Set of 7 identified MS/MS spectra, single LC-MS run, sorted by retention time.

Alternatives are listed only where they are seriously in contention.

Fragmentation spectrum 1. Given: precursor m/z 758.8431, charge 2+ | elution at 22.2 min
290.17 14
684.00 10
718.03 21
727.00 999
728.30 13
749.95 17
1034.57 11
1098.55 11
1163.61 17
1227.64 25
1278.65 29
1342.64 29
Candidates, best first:
* [TMT6plex]-EM[Oxidation]TYQAEEDR (0.90)
Mods: a TMT 6/10/11-plex tag on the N-terminus and oxidation on M2
Precursor neutral mass: 1515.672 Da
Residues whose order the peaks leave open: E1-E7
Interpreted peaks: y2 = 290.17; b7 = 1098.55; b8 = 1227.64; b9 = 1342.64

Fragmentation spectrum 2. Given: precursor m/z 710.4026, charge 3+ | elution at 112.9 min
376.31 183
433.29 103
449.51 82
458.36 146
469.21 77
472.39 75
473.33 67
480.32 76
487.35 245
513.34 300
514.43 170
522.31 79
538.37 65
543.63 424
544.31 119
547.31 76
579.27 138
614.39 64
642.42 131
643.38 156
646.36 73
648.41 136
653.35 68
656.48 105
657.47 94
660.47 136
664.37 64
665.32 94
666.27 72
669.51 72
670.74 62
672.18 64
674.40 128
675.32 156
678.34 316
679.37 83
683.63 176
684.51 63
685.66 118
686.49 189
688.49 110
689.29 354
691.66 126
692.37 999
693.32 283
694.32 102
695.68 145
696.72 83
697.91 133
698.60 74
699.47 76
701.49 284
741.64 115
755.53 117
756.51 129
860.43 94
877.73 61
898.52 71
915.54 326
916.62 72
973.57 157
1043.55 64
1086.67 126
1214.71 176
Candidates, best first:
* [TMT6plex]-TNQSAELIQPVATNGK[TMT6plex] (0.99)
Mods: a TMT 6/10/11-plex tag on the N-terminus and a TMT 6/10/11-plex tag on K16
Precursor neutral mass: 2128.186 Da
Residues whose order the peaks leave open: T1-S4, A5-E6, V11-A12
Interpreted peaks: y1 = 376.31; y2 = 433.29; y3 = 547.31; y4 = 648.41; y7 = 915.54; y7^2 = 458.36; y8 = 1043.55; y8^2 = 522.31; b4 = 660.47; b6 = 860.43; b7 = 973.57; b8 = 1086.67; b8^2 = 543.63; b9 = 1214.71; b10^2 = 656.48; b12^2 = 741.64; b15^2 = 877.73; y5-H2O = 701.49; y7-NH3 = 898.52; y8-H2O^2 = 513.34; b4-H2O = 642.42; b4-NH3 = 643.38; y7 M+1 = 916.62

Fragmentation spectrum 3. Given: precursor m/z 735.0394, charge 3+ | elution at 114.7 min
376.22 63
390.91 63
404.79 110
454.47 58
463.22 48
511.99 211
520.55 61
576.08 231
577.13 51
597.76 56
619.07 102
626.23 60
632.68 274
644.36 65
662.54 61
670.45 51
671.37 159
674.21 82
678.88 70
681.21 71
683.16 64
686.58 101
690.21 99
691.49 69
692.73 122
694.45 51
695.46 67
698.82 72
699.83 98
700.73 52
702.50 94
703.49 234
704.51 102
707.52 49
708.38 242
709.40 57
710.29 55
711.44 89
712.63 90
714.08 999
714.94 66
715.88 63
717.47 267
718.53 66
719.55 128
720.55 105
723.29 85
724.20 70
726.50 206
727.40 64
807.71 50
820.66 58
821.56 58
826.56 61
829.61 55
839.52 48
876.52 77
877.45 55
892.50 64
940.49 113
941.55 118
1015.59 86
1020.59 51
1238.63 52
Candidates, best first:
* [TMT6plex]-ELQAHVDQITEM[Oxidation]AAVM[Oxidation]R (0.99)
Mods: a TMT 6/10/11-plex tag on the N-terminus, oxidation on M12 and oxidation on M16
Precursor neutral mass: 2202.096 Da
Residues whose order the peaks leave open: E1-A4, V6-Q8, E11-V15, M16-R17
Interpreted peaks: y7 = 839.52; y8 = 940.49; b4 = 671.37; b5^2 = 404.79; b8^2 = 576.08; b9^2 = 632.68; b10^2 = 683.16; b15^2 = 941.55; b7^2 or y13^3 = 511.99

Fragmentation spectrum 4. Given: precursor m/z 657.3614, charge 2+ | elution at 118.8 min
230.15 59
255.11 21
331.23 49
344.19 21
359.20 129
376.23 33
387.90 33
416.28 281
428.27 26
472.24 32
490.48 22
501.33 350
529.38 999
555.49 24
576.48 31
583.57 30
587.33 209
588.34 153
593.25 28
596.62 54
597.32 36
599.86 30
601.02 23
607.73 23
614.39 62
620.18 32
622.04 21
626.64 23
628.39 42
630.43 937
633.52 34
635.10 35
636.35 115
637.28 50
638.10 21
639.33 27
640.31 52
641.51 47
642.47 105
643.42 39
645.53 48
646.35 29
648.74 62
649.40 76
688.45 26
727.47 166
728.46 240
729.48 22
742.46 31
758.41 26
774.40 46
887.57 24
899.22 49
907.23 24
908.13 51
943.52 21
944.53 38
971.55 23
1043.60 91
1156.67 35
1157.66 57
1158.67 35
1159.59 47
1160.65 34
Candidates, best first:
* [TMT6plex]-NQDWLGVPR (0.85)
* none of these (0.15)
Mods: a TMT 6/10/11-plex tag on the N-terminus
Precursor neutral mass: 1312.708 Da
Residues whose order the peaks leave open: W4-L5, V7-R9
Interpreted peaks: y4 = 428.27; y6 = 727.47; b1 = 344.19; b2 = 472.24; b3 = 587.33; b6 = 943.52; y2-NH3 = 255.11

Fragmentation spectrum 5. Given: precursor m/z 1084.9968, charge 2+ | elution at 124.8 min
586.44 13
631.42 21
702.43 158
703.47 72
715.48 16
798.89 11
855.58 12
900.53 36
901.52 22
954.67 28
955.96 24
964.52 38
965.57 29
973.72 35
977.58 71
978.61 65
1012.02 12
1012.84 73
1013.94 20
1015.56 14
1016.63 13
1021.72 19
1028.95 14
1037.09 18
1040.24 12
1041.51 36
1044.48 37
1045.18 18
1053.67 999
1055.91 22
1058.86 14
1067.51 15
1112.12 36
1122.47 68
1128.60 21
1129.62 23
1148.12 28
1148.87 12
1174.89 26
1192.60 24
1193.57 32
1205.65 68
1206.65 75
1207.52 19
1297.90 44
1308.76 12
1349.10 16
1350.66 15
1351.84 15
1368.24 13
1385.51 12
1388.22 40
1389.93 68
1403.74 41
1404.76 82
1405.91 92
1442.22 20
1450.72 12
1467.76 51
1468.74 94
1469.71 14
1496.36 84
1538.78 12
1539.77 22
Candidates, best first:
* [TMT6plex]-VQEEFDIDM[Oxidation]DAPETER (0.90)
Mods: a TMT 6/10/11-plex tag on the N-terminus and oxidation on M9
Precursor neutral mass: 2167.979 Da
Residues whose order the peaks leave open: V1-D6, I7-D8, M9-D10, P12-R16
Interpreted peaks: y5 = 631.42; y6 = 702.43; y8 = 964.52; y10 = 1192.60; b6 = 977.58; b8 = 1205.65; b10 = 1467.76; b11 = 1538.78; y6 M+1 = 703.47; y8 M+1 = 965.57

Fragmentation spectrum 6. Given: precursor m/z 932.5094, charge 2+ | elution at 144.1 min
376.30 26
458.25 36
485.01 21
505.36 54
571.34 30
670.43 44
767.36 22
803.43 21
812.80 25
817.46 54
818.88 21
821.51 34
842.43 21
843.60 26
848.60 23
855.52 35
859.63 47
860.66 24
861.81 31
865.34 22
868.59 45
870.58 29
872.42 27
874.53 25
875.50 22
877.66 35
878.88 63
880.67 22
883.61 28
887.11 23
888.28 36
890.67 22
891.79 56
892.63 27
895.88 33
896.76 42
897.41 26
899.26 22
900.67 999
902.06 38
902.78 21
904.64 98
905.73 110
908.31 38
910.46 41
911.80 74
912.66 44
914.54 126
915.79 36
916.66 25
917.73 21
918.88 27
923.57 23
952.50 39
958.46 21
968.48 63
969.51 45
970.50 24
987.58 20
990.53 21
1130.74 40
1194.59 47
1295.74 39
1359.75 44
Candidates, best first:
* [TMT6plex]-VEIVGM[Oxidation]LQEDEK[TMT6plex] (0.90)
Mods: a TMT 6/10/11-plex tag on the N-terminus, oxidation on M6 and a TMT 6/10/11-plex tag on K12
Precursor neutral mass: 1863.004 Da
Residues whose order the peaks leave open: V1-E2, G5-M6, Q8-D10
Interpreted peaks: y1 = 376.30; y2 = 505.36; y5 = 877.66; y6 = 990.53; y8 = 1194.59; b2 = 458.25; b3 = 571.34; b4 = 670.43; b6 = 874.53; b7 = 987.58; b10 = 1359.75

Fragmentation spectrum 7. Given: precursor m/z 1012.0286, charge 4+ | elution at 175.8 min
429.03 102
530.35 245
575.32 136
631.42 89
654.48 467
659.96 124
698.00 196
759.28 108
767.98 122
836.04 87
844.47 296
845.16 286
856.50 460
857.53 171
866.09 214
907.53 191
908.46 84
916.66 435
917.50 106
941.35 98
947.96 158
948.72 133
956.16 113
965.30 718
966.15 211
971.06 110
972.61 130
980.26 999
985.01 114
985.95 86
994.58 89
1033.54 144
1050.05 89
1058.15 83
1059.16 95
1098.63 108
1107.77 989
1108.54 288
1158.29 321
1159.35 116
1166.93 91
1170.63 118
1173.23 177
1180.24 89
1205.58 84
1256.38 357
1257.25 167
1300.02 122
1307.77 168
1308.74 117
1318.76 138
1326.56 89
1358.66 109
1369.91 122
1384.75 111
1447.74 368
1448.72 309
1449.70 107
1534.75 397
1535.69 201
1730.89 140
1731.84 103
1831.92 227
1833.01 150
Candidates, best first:
* [TMT6plex]-AM[Oxidation]VADNSVGDIESPVTPSTPGSPPVSPGPLSPGATPGK[TMT6plex] (0.90)
Mods: a TMT 6/10/11-plex tag on the N-terminus, oxidation on M2 and a TMT 6/10/11-plex tag on K38
Precursor neutral mass: 4044.085 Da
Residues whose order the peaks leave open: A1-V8, G9-D10, P14-V15, P17-T19, P20-S22, P23-V25, P27-S31, P32-A34, P36-K38
Interpreted peaks: y3 = 530.35; y4 = 631.42; y7 = 856.50; y7^2 = 429.03; y12 = 1307.77; y12^2 = 654.48; y13^2 = 698.00; y16^2 = 844.47; y19^2 = 965.30; y23^2 = 1158.29; y25^2 = 1256.38; y26^2 = 1300.02; b8 = 1033.54; b10 = 1205.58; b11 = 1318.76; b11^2 = 659.96; b12 = 1447.74; b13 = 1534.75; b15 = 1730.89; b15^2 = 866.09; b16 = 1831.92; b26^2 = 1369.91; b22-H2O^2 = 1170.63; y18^2 or b16^2 = 916.66; b19-H2O^2 or y21-H2O^2 = 1050.05; b19^2 or y21^2 = 1059.16; b20-H2O^2 or y22-H2O^2 = 1098.63; y22^2 or b20^2 = 1107.77; y7 M+1 = 857.53; y12 M+1 = 1308.74; b12 M+1 = 1448.72; b13 M+1 = 1535.69; b15 M+1 = 1731.84; b16 M+1 = 1833.01

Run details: Taxon: Mus musculus. Peptides were generated by digestion with trypsin. Precursors were fragmented using CID; instrument: Orbitrap Fusion Lumos. MS2 resolution: low (0.5 m/z tolerance).